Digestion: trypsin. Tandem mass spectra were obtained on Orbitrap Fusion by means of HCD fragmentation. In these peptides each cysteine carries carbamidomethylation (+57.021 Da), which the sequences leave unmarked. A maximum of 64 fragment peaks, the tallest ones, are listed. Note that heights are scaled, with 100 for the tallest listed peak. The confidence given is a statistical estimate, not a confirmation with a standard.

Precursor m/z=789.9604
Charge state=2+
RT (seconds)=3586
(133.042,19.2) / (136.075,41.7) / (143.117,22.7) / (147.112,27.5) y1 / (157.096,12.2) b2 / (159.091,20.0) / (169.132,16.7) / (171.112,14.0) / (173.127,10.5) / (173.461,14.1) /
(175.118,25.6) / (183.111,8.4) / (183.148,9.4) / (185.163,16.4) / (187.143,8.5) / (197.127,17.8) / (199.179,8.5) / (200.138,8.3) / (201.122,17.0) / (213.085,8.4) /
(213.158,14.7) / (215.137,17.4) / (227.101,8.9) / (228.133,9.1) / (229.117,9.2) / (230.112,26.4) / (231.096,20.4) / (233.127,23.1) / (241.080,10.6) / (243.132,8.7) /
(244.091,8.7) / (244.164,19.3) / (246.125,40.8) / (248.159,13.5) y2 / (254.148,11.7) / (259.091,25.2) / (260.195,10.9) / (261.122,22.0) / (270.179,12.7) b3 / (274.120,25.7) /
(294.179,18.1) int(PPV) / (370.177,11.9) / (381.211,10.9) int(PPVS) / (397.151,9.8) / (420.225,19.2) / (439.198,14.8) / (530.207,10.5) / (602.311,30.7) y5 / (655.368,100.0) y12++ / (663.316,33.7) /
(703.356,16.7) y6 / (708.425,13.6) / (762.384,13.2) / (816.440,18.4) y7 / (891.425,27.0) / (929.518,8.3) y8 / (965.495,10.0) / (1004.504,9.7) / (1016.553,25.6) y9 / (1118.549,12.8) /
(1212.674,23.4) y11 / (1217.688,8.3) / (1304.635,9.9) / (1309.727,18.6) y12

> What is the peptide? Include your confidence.
GVLPPVSILTPEQTK
Estimated probability: 99%

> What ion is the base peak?
The ion at m/z 655.368 is y12++, corresponding to the last 12 residues (PPVSILTPEQTK), charge 2+.